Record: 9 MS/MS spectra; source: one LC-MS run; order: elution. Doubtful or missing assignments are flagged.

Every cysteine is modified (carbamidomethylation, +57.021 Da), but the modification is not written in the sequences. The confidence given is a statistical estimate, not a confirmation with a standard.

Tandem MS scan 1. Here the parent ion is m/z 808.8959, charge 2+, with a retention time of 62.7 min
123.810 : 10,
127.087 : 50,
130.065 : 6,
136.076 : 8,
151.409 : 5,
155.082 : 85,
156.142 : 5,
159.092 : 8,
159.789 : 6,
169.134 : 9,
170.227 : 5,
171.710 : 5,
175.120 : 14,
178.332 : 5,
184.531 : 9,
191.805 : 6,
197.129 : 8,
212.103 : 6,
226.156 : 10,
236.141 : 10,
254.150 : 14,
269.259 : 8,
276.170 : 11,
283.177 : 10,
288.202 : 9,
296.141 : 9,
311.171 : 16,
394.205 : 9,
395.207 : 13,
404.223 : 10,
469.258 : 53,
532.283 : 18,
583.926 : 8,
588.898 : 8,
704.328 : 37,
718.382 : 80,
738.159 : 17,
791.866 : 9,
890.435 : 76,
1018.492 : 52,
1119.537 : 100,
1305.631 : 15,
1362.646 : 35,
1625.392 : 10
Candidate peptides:
* GPVGWTQGDSVQQTR via the M+1 peak (99%)
Modified residues: none
Formula: C68H106N22O24
Neutral mass: 1615.777 Da (M+1 peak)
Stretches of unproven order: G1-P2, G8-D9, S10-V11
Peak annotations:
* 127.09 = a2
* 155.08 = b2
* 159.09 = Imm-W
* 169.13 = int(PV-28)
* 175.12 = y1
* 197.13 = int(PV)
* 226.16 = a3
* 236.14 = b3-18
* 254.15 = b3
* 276.17 = y2
* 283.18 = a4
* 311.17 = b4
* 404.22 = y3
* 532.28 = y4
* 718.38 = y6
* 890.44 = y8
* 1018.49 = y9
* 1119.54 = y10
* 1305.63 = y11
* 1362.65 = y12

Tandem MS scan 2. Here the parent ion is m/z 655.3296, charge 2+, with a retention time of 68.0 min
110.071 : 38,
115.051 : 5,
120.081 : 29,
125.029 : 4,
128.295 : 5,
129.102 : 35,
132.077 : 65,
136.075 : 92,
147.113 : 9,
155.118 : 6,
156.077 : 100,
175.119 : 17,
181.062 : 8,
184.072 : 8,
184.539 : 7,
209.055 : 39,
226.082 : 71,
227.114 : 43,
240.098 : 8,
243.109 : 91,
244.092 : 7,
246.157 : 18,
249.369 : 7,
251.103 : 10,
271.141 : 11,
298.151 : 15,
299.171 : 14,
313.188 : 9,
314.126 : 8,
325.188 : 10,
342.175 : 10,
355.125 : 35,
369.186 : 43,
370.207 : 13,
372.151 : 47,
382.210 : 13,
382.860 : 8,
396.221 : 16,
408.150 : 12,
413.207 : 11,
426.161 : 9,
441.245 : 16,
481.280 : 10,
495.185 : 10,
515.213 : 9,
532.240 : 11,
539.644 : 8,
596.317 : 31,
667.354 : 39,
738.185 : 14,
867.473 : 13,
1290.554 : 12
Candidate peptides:
* NQEASIAGAVAAAH (99%)
Modified residues: none
Formula: C54H88N18O20
Neutral mass: 1308.645 Da
Stretches of unproven order: N1-Q2, S5-I6, G8-V10
Peak annotations:
* 110.07 = Imm-H
* 156.08 = y1
* 226.08 = b2-17
* 227.11 = y2
* 243.11 = b2
* 298.15 = y3
* 299.17 = int(AGAV)
* 313.19 = int(IAGA)
* 355.13 = b3-17
* 369.19 = y4
* 372.15 = b3
* 426.16 = b4-17
* 596.32 = y7
* 667.35 = y8
* 867.47 = y10

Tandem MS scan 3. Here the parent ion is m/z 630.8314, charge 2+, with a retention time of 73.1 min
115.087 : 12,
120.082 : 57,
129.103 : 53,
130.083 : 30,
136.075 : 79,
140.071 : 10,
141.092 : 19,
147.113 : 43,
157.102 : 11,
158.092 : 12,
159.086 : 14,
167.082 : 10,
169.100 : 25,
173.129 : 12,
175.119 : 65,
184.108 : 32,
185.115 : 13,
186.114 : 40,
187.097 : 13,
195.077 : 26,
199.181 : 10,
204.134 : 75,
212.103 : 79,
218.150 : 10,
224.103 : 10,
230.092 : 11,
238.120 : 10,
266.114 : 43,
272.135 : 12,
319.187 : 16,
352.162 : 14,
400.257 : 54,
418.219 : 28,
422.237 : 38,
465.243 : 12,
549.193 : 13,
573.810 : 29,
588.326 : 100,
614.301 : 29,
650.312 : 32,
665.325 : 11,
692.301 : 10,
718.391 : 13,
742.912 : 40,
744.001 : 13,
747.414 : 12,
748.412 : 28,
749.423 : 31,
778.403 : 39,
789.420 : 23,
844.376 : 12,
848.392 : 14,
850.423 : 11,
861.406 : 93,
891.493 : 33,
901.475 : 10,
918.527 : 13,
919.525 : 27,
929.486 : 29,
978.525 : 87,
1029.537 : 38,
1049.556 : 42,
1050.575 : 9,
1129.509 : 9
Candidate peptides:
* NPASLIQDPVGK with a sodium ion in place of a proton (+21.982 Da); the site is not settled (90%)
Neutral mass: 1259.648 Da
Peak annotations:
* 129.10 = y1-18
* 147.11 = y1
* 184.11 = a2
* 195.08 = b2-17
* 204.13 = y2
* 212.10 = b2
* 266.11 = b3-17
* 352.16 = b4-18
* 400.26 = y4
* 465.24 = b5-18
* 573.81 = y11^2+
* 665.33 = y6
* 778.40 = y7
* 844.38 = b8-17
* 861.41 = b8
* 891.49 = y8
* 978.53 = y9
* 1049.56 = y10

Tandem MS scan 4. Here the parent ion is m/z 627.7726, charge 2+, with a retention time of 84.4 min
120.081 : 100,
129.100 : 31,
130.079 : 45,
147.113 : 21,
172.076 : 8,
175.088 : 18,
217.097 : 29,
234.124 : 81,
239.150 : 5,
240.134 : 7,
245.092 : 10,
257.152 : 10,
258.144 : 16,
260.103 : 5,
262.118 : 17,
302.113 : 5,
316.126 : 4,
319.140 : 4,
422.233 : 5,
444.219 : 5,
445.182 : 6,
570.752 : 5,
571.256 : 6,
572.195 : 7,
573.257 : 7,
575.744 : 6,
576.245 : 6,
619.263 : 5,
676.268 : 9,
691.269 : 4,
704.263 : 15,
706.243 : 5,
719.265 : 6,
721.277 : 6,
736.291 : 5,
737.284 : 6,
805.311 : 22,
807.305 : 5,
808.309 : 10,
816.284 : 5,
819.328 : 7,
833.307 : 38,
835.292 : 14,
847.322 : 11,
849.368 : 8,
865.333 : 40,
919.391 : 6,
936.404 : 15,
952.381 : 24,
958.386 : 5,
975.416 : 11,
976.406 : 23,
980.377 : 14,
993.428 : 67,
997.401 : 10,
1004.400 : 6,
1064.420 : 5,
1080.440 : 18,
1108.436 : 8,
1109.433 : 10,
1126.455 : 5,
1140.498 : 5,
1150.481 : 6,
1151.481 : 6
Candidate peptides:
* NFGSFEEFQK with a sodium ion in place of a proton (+21.982 Da); the site is not settled (90%)
Neutral mass: 1253.531 Da
Peak annotations:
* 120.08 = Imm-F
* 147.11 = y1
* 234.12 = a2
* 245.09 = b2-17
* 258.14 = y2-17
* 262.12 = b2
* 302.11 = b3-17
* 319.14 = b3
* 570.75 = y9^2+
* 571.26 = y9^2+ isotope
* 619.26 = parent-17^2+
* 676.27 = a6
* 704.26 = b6
* 805.31 = a7
* 816.28 = b7-17
* 833.31 = b7
* 849.37 = y6
* 936.40 = y7
* 952.38 = a8
* 975.42 = y8-18
* 976.41 = y8-17
* 980.38 = b8
* 993.43 = y8
* 1080.44 = a9
* 1108.44 = b9
* 1109.43 = b9 isotope
* 1140.50 = y9

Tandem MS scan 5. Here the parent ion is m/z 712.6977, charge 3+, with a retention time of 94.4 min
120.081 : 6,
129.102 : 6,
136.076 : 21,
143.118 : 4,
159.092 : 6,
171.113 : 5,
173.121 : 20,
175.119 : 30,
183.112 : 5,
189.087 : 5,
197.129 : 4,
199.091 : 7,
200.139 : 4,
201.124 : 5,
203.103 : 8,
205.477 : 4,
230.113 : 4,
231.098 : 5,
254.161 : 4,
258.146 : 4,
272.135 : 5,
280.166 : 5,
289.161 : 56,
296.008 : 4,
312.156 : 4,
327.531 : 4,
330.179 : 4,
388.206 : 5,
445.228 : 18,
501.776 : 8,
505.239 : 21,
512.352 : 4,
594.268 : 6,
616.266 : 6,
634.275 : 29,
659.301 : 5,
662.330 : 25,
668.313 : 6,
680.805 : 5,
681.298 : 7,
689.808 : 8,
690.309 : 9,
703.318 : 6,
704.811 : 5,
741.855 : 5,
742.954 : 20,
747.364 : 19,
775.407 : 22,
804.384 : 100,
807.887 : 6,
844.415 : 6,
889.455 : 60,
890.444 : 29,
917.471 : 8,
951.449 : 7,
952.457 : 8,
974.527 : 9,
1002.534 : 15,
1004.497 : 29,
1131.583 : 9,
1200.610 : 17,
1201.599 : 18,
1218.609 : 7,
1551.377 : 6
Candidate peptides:
* RPYTSGLNLESIGLETDNR via the M+1 peak (99%)
Modified residues: none
Formula: C90H147N27O33
Neutral mass: 2135.071 Da (M+1 peak)
Stretches of unproven order: R1-P2, Y3-G6, T16-D17
Peak annotations:
* 136.08 = Imm-Y
* 143.12 = int(GL-28)
* 171.11 = int(GL)
* 175.12 = y1
* 183.11 = int(SI-18)
* 189.09 = int(TS)
* 201.12 = int(SI)
* 203.10 = int(ET-28)
* 231.10 = int(ET)
* 254.16 = b2
* 258.15 = int(SGL)
* 272.14 = y2-17
* 289.16 = y2
* 388.21 = b7^2+
* 445.23 = b8^2+
* 501.78 = b9^2+
* 505.24 = y4
* 616.27 = y5-18
* 634.28 = y5
* 662.33 = b6
* 747.36 = y6
* 775.41 = b7
* 804.38 = y7
* 889.46 = b8
* 917.47 = y8
* 1002.53 = b9
* 1004.50 = y9
* 1131.58 = b10
* 1200.61 = b11-18
* 1201.60 = b11-17
* 1218.61 = b11

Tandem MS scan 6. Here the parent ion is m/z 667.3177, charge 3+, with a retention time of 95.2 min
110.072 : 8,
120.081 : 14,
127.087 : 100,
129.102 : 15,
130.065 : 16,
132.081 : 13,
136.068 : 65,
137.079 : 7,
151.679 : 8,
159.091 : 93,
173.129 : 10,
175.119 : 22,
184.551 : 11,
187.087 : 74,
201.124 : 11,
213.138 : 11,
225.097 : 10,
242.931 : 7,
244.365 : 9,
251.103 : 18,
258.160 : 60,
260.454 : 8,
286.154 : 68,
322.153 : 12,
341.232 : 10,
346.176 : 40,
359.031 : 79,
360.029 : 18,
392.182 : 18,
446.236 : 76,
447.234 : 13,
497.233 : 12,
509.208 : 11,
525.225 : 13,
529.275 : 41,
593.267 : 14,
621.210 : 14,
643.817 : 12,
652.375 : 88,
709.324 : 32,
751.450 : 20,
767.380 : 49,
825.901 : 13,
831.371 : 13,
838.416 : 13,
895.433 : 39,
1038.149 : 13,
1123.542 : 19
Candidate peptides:
* VWYSLYDLQTHM[Oxidation]PSSR via the M+1 peak (80%)
Neutral mass: 1998.931 Da (M+1 peak)
Peak annotations:
* 110.07 = Imm-H
* 159.09 = Imm-W
* 175.12 = y1
* 258.16 = a2
* 286.15 = b2
* 392.18 = int(LYD)
* 446.24 = y4
* 529.28 = y5-64
* 593.27 = y5
* 767.38 = y7-64
* 825.90 = b13^2+
* 831.37 = y7
* 895.43 = y8-64
* 1123.54 = y10-64

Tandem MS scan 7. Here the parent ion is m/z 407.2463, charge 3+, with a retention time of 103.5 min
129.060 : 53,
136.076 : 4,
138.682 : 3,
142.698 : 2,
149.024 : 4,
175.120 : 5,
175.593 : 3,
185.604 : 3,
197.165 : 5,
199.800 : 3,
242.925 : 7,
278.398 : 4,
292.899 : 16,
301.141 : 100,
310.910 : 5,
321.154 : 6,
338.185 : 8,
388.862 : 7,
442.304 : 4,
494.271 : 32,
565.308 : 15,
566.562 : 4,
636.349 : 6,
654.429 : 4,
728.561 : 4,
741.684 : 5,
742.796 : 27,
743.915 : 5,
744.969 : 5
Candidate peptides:
* KEVILAAGVYR via the M+1 peak (99%)
Modified residues: none
Formula: C56H95N15O15
Neutral mass: 1218.717 Da (M+1 peak)
Stretches of unproven order: K1-L5, G8-V9
Peak annotations:
* 136.08 = Imm-Y
* 175.12 = y1
* 321.15 = y2-17
* 338.19 = y2
* 494.27 = y4
* 565.31 = y5
* 636.35 = y6
* 654.43 = b6

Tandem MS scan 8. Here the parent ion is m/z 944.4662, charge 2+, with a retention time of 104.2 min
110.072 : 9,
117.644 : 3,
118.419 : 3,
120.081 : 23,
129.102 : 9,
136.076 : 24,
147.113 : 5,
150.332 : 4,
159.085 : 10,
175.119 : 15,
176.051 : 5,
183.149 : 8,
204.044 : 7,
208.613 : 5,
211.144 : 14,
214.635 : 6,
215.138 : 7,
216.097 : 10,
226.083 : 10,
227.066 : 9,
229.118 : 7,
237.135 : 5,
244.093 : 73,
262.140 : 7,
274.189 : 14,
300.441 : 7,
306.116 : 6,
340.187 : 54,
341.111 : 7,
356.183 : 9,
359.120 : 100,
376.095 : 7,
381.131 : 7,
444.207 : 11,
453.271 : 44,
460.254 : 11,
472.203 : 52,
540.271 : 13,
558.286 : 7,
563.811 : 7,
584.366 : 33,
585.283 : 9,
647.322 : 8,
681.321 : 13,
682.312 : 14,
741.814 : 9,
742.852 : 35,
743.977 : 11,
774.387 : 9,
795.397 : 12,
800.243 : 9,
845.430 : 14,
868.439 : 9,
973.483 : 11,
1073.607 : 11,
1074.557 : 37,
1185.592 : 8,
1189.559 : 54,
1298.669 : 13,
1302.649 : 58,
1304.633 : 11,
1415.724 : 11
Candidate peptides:
* NEDLIIDTQAQWGEVR via the M+1 peak (99%)
Modified residues: none
Formula: C81H127N23O29
Neutral mass: 1886.918 Da (M+1 peak)
Stretches of unproven order: N1-E2, D7-T8, Q11-W12, G13-E14
Peak annotations:
* 175.12 = y1
* 216.10 = a2
* 226.08 = b2-18
* 227.07 = b2-17
* 229.12 = int(DL)
* 244.09 = b2
* 274.19 = y2
* 341.11 = b3-18
* 359.12 = b3
* 444.21 = a4
* 460.25 = y4
* 472.20 = b4
* 585.28 = b5
* 774.39 = y6
* 795.40 = b7-18
* 845.43 = y7
* 973.48 = y8
* 1189.56 = y10
* 1302.65 = y11
* 1415.72 = y12

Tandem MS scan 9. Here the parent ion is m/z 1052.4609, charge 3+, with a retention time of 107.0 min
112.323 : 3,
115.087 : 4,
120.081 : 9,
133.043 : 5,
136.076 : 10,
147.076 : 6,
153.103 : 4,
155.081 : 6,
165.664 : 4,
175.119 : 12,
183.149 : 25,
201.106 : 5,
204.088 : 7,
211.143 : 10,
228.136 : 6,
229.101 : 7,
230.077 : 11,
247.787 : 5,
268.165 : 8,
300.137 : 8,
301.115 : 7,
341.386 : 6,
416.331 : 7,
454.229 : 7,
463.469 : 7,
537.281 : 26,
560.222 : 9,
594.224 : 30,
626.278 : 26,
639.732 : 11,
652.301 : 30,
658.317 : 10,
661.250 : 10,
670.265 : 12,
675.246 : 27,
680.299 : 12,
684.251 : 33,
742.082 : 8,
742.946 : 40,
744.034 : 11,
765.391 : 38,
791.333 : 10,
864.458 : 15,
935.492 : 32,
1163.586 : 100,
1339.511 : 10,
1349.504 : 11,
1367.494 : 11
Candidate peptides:
* N[Deamidated]NAWGHHACCSAPIGADGDPMAVLDTNFR (50%)
* NN[Deamidated]AWGHHACCSAPIGADGDPMAVLDTNFR (35%)
Neutral mass: 3154.361 Da
Peak annotations under the best match:
* 120.08 = Imm-F
* 133.04 = Imm-C(cam)
* 175.12 = y1
* 183.15 = int(PI-28)
* 201.11 = int(PM-28)
* 211.14 = int(PI)
* 229.10 = int(PM)
* 230.08 = b2
* 268.17 = int(PIG)
* 300.14 = int(PMA)
* 301.12 = b3
* 454.23 = int(PIGAD)
* 537.28 = y4
* 639.73 = b11-18^2+
* 652.30 = y5
* 675.25 = b12-18^2+
* 684.25 = b12^2+
* 765.39 = y6
* 864.46 = y7
* 935.49 = y8
* 1163.59 = y10
* 1339.51 = a12
* 1349.50 = b12-18
* 1367.49 = b12

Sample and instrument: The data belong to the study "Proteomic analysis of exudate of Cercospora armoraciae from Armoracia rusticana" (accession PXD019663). The sample was obtained from Cercospora armoraciae. Experimental condition: material: hyphal exudate droplets; medium: potato dextrose agar; time: 20 days growth. The proteins were cleaved with trypsin. The data come from Orbitrap Fusion Lumos.